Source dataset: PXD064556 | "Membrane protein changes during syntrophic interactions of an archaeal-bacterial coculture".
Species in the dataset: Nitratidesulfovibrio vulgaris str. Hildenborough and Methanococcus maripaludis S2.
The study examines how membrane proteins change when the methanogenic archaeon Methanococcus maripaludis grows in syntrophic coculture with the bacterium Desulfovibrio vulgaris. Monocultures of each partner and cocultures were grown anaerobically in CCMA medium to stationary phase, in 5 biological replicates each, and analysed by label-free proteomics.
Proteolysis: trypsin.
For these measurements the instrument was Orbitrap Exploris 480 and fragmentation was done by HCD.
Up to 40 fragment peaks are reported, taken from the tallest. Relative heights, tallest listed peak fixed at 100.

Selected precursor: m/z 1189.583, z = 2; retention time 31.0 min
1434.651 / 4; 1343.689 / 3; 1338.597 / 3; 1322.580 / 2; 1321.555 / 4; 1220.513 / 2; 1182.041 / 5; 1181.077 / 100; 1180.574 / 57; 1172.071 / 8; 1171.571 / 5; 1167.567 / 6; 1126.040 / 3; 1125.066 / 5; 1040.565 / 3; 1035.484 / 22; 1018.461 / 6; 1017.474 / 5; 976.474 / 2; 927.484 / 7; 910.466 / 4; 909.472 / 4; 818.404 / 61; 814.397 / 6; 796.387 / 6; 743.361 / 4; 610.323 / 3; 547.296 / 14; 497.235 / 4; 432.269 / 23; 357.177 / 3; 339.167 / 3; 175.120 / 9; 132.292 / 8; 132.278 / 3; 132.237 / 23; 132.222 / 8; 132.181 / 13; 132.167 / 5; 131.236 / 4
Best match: ELNASIDAILTSDQTGSDDTRR (prob. 0.90)
Molecular formula: C95H160N30O41 | Monoisotopic mass: 2377.1357 Da | Share of listed intensity explained: 78% | Backbone bonds with an ion: 10 of 21 | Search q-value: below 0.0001 | Species: Nitratidesulfovibrio vulgaris | Order taken from the database: L2-N3, A4-D7, T11-D13, Q14-D18, T20-R21
Peak assignments: y1 (175.120), b3-H2O (339.167), b3 (357.177), y3 (432.269), b5-H2O (497.235), y4 (547.296), b6-H2O (610.323), b7 (743.361), b8-H2O (796.387), b8 (814.397), y15²⁺ (818.404), b9-H2O (909.472), b9 (927.484), y9-H2O (1017.474), y9-NH3 (1018.461), y9 (1035.484), b10 (1040.565), y21²⁺ (1125.066), precursor-H2O²⁺ (1180.574), precursor-NH3²⁺ (1181.077), y11-NH3 (1220.513), y12-NH3 (1321.555), y12 (1338.597), y13-NH3 (1434.651)